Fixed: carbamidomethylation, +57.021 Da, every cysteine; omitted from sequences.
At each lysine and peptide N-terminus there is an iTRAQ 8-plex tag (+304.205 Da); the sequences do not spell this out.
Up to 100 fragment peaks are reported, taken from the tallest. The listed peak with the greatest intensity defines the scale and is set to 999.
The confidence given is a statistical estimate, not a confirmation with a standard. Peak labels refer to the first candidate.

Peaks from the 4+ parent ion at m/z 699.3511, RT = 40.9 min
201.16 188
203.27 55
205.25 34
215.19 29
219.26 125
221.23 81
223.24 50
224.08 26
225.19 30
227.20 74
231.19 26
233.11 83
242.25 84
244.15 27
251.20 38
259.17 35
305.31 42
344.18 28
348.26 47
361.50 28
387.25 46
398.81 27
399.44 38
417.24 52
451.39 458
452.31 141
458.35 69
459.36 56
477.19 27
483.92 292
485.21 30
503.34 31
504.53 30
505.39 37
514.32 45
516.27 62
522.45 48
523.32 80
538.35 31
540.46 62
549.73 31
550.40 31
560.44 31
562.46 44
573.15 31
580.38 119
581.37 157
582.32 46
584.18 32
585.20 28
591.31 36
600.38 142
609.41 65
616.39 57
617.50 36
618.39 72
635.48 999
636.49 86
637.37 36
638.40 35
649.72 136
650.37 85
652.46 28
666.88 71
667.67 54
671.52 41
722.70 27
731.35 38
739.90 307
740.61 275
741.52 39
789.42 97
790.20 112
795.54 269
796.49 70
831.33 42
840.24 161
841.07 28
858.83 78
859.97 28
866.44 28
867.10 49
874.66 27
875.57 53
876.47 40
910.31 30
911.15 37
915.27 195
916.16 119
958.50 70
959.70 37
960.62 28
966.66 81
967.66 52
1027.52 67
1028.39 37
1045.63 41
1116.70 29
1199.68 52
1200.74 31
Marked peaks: 451.39 = y1 +K, 580.38 = y2 +E, 740.61 = y3 +C, 966.66 = y5 +PE, 483.92 = y5(2+), 739.90 = y9(2+), 789.42 = y10(2+) +V, 840.24 = y11(2+) +T, 581.37 = b2 +M(+15.99)E, 795.54 = b4 +VD, 958.50 = b5 +Y, 1045.63 = b6 +S, 1116.70 = b7 +A, 915.27 = b13(2+), 652.46 = a3, 582.32 = b2 13C, 741.52 = y3 13C, 796.49 = b4 13C, 959.70 = b5 13C, 967.66 = y5 13C
Likeliest peptide: M(+15.99)EVDYSATVDQRLPECEK
Chance of being right: 0.99
Lower-ranked matches: none close
Modifications: oxidation on M1 | Elemental formula: C104[13C]14H192N30[15N]2O41S2 | Calculated mass: 2793.3775 Da | Precursor mass error: -0.8 ppm | Backbone bonds with an ion: 11 of 17 | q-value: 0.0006 | Measured neutral mass: 2793.375 Da

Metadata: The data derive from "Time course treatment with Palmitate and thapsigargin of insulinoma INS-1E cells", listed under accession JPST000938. In terms of species, the sample is from Rattus rattus. Digestion was done with trypsin. For these measurements the instrument was LTQ Orbitrap Velos and fragmentation was done by CID. Expect fragment mass errors of up to 0.5 m/z.